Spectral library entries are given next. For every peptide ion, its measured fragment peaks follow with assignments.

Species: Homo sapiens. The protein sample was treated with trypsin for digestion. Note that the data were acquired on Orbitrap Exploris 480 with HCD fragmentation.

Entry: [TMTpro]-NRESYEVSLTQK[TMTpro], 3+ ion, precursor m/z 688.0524
[110.071 26] [136.076 31] [immonium Y] [173.129 12] [175.119 49] [179.170 13] [230.170 79] [232.177 21] [233.181 34]
[272.172 67] [305.215 77] [whole tag] [321.210 28] [323.226 14] [388.253 12] [y4-H2O++] [388.288 34] [406.262 20] [418.299 10]
[433.273 29] [451.320 100] [y1] [508.342 11] [528.275 23] [534.320 18] [542.273 43] [b6++] [548.373 13] [562.351 16] [y2-NH3]
[566.346 12] [579.380 23] [y2] [591.808 17] [b7++] [609.389 15] [621.326 15] [626.318 21] [b8-H2O++] [635.324 32] [b8++] [647.403 16]
[656.892 10] [680.427 37] [y3] [729.411 12] [774.405 15] [b4-NH3] [793.513 10] [y4] [810.469 10] [880.536 11] [y5] [925.478 13]
[926.498 10] [937.471 12] [b5-NH3] [952.006 13] [954.015 13] [1055.544 15] [a6] [1066.511 19] [b6-NH3] [1083.540 32] [b6] [1182.607 10] [b7]
[1214.672 21] [1215.674 28] [1217.694 17] [1218.685 18] [1219.678 28] [1220.688 32] [1241.646 15] [a8] [1252.620 10] [b8-NH3]
[1269.644 15] [b8] [1354.730 29] [1739.865 10] [1741.866 16] [1747.887 11] [1749.899 11] [1751.901 17] [1753.909 17]
Est. probability: 99%

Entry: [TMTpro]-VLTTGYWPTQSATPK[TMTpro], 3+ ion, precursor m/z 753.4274
[110.071 77] [112.087 6] [116.071 7] [120.081 48] [136.076 75] [immonium Y] [155.082 7] [158.093 9] [159.092 79] [immonium W]
[171.077 6] [171.113 13] [int(PT-CO)] [173.150 6] [175.119 42] [179.170 8] [181.097 12] [int(PT-H2O)] [185.092 6] [199.108 13] [int(PT)]
[212.103 6] [213.087 8] [216.098 6] [int(QS)] [216.135 6] [230.170 58] [232.177 11] [233.180 28] [274.690 8] [y2++]
[305.214 65] [whole tag] [309.156 15] [int(PTQ-H2O)] [323.225 19] [327.167 13] [int(PTQ)] [342.224 6] [364.198 15] [376.289 10] [a1] [388.288 27]
[390.304 15] [396.189 7] [404.283 37] [b1] [418.299 41] [451.320 75] [y1] [452.282 10] [489.336 9] [508.341 7]
[517.366 24] [b2] [534.340 7] [548.372 100] [y2] [562.351 6] [564.406 6] [580.363 8] [618.414 12] [b3] [649.420 20] [y3]
[705.411 7] [719.463 7] [b4] [720.460 8] [y4] [724.378 9] [732.459 6] [759.473 7] [776.483 44] [b5] [804.478 6]
[807.489 10] [y5] [911.552 26] [a6] [939.546 49] [b6] [1052.107 9] [1097.634 7] [a7] [1125.627 15] [b7] [1345.754 7] [1948.076 6]
Est. probability: 99%

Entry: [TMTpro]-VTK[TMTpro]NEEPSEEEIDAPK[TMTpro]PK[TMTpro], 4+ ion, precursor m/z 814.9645
[152.057 6] [173.150 7] [175.119 15] [179.170 7] [185.092 6] [230.170 56] [232.177 13] [233.181 31]
[248.194 7] [305.215 55] [whole tag] [323.226 17] [345.225 7] [376.288 10] [a1] [388.288 30] [390.304 13] [404.283 25] [b1]
[418.299 21] [451.320 25] [y1] [461.304 18] [505.331 12] [b2] [530.363 14] [y2-H2O] [538.352 6] [539.368 22] [y4++] [548.373 100] [y2]
[572.219 7] [int(PSEEE)] [574.886 27] [y5++] [576.865 7] [590.863 13] [b5++] [601.400 10] [int(APK[TMTpro])] [616.362 8] [641.386 11] [655.384 33] [b6++]
[677.416 8] [746.475 6] [747.426 6] [b8++] [754.428 9] [783.919 6] [811.949 7] [b9++] [875.516 7] [876.463 10] [b10++]
[881.970 7] [906.484 7] [917.597 9] [922.610 12] [940.993 12] [b11++] [988.629 11] [993.650 10] [1034.915 10]
[1055.046 8] [b13++] [1077.728 23] [y4] [1148.766 8] [y5] [1149.629 7] [1153.637 6] [1154.645 11] [1263.797 6] [y6] [1309.768 10] [b6]
[1467.806 11] [1468.804 19] [1469.802 19] [1471.813 11] [1472.812 18] [1473.814 24] [1602.802 6] [2469.124 6]
Est. probability: 99%

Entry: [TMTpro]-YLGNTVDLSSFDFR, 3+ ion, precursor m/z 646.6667
[110.071 17] [112.087 5] [immonium R-NH3] [115.087 6] [120.081 50] [immonium F] [136.076 18] [immonium Y] [153.066 5] [155.118 6] [158.093 9] [y1-NH3]
[171.077 5] [172.072 6] [int(GN)] [173.129 12] [int(TV-CO)] [175.087 12] [175.119 33] [y1] [183.113 6] [int(TV-H2O)] [183.149 5] [190.098 5]
[198.087 12] [201.124 20] [int(TV)] [207.113 5] [int(SF-CO)] [229.119 6] [int(DL)] [230.170 9] [235.108 9] [int(SF)] [240.098 5] [255.109 7]
[255.146 10] [263.103 8] [int(FD)] [272.172 11] [298.140 7] [int(TVD-H2O)] [305.161 14] [y2-NH3] [305.215 24] [whole tag] [316.151 6] [int(TVD)] [322.188 100] [y2]
[350.135 5] [int(SFD)] [404.238 5] [418.236 5] [418.299 10] [434.257 16] [440.283 15] [a1] [451.320 18] [453.772 5]
[454.265 7] [468.278 73] [b1] [485.282 9] [547.341 27] [564.404 7] [581.362 38] [b2] [638.383 52] [b3] [660.425 20]
[671.315 12] [y5] [724.432 7] [a4] [752.426 42] [b4] [758.346 32] [y6] [789.467 8] [818.416 5] [825.482 5] [a5] [835.461 17] [b5-H2O]
[849.465 4] [853.475 17] [b5] [871.431 20] [y7] [905.448 9] [906.452 14] [917.529 7] [986.458 35] [y8] [1067.574 5] [b7]
Est. probability: 99%

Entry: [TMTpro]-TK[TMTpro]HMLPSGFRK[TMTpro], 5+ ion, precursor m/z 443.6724
[110.071 100] [immonium H] [120.081 7] [immonium F] [157.097 2] [int(PS-CO)] [166.965 6] [172.116 2] [175.119 3] [185.092 2] [int(PS)] [217.137 5]
[230.170 5] [233.180 2] [305.214 16] [whole tag] [316.214 2] [316.548 12] [325.879 13] [b3+++] [332.537 3] [y6+++] [388.288 12]
[397.773 3] [405.287 2] [405.788 16] [406.262 8] [b1] [410.780 2] [b2-H2O++] [419.284 9] [419.786 83] [b2++] [423.288 3]
[449.775 7] [y5++] [451.320 7] [y1] [466.241 2] [474.318 16] [487.814 4] [488.315 49] [b3++] [489.788 3] [y6-NH3++] [497.800 2]
[498.301 31] [y6++] [539.838 2] [545.283 2] [int(PSGFR)] [553.835 5] [b4++] [554.843 6] [y7++] [563.293 13] [590.395 2] [y2-NH3] [620.363 4] [y8++]
[676.378 3] [678.428 2] [682.443 2] [683.445 3] [766.433 2] [792.511 2] [815.488 3] [817.435 2]
[818.436 2] [818.499 2] [820.506 2] [823.451 3] [834.458 5] [835.459 11] [838.470 9] [839.474 9]
[840.477 13] [948.543 3] [951.552 2] [953.560 2] [954.562 3] [1079.582 2] [1084.602 2] [1085.602 2]
Est. probability: 99%